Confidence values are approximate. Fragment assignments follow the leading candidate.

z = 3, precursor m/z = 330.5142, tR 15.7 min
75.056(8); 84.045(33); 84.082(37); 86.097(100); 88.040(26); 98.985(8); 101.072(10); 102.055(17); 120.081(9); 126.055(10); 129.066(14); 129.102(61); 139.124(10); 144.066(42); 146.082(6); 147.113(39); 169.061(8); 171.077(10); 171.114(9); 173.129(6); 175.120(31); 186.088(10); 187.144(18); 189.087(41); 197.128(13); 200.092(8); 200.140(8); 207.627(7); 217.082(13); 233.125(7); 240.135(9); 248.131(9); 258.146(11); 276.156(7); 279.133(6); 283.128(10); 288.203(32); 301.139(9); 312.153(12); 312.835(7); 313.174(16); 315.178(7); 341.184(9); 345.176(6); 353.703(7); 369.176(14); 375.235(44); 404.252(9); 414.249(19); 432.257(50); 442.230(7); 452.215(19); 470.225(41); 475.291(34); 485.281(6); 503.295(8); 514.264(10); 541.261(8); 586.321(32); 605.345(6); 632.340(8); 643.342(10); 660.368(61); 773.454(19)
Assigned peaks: y1 at 147.113; y2 at 276.156; y3 at 404.252; y4 at 475.291; y6 at 660.368; y7 at 773.454; b2 at 217.082; y1-H2O at 129.102; y2-H2O at 258.146; y5-NH3 at 586.321; y6-NH3 at 643.342; b3-H2O at 312.153; b4-H2O at 369.176; a1 at 88.040; a2 at 189.087; imm. E-H2O at 84.045; imm. K-NH3 at 84.082; imm. L/I at 86.097; imm. Q at 101.072; imm. E at 102.055
Candidates:
1. DTIGQAKEK: 99%
Modifications: none
Chemical formula: C41H72N12O16
Theoretical neutral mass: 988.5189 Da
Mass error: +1.9 ppm
Share of listed intensity explained: 49%
Bonds covered: 6 of 8
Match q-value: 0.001
Order not shown by the fragments: D1-T2, G4-Q5

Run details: The biological source of the sample is Homo sapiens. The peptides were analyzed without enzymatic digestion. The instrument was orbitrap.